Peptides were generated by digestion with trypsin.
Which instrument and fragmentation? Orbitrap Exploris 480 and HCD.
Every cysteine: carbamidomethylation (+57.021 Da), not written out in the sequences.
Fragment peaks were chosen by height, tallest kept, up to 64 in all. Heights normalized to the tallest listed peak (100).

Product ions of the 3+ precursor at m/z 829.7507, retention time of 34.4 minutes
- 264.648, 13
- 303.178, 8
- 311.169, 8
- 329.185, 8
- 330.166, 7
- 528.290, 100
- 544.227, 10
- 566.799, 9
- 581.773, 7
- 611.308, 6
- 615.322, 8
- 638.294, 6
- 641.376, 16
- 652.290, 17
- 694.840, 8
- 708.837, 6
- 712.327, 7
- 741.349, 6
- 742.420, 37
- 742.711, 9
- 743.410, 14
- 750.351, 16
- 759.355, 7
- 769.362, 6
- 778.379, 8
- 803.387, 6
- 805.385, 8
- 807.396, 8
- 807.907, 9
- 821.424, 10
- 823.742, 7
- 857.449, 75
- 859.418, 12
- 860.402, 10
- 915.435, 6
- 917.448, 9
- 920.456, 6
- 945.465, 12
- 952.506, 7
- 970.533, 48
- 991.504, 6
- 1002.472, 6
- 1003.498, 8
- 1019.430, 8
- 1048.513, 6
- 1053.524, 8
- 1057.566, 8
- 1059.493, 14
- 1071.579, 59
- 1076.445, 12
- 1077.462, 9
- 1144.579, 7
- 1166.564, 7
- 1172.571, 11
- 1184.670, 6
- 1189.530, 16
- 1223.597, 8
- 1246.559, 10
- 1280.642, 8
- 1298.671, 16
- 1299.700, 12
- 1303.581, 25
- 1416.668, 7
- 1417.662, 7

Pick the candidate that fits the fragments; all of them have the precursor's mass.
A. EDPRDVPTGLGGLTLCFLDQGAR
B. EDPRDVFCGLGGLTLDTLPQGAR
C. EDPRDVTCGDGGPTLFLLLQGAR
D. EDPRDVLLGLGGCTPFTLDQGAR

Best fit: B
Matched b and y ions stand at 2 for A, 19 for B, 2 for C and 2 for D.

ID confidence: high
Fragment ions: 303.178 (y3); 528.290 (y5); 264.648 (y5++); 641.376 (y6); 742.420 (y7); 857.449 (y8); 970.533 (y9); 1071.579 (y10); 1184.670 (y11); 712.327 (b6); 1019.430 (b8); 1076.445 (b9); 1189.530 (b10); 1246.559 (b11); 1303.581 (b12); 652.290 (b12++); 1416.668 (b13); 708.837 (b13++); 759.355 (b14++); 750.351 (b14-H2O++); 807.396 (b15-NH3++); 915.435 (b17-NH3++); 823.742 (p-H2O+++); 329.185 (internal GGLT); 330.166 (internal TLD); 615.322 (internal PRDVF); 1417.662 (b13 13C)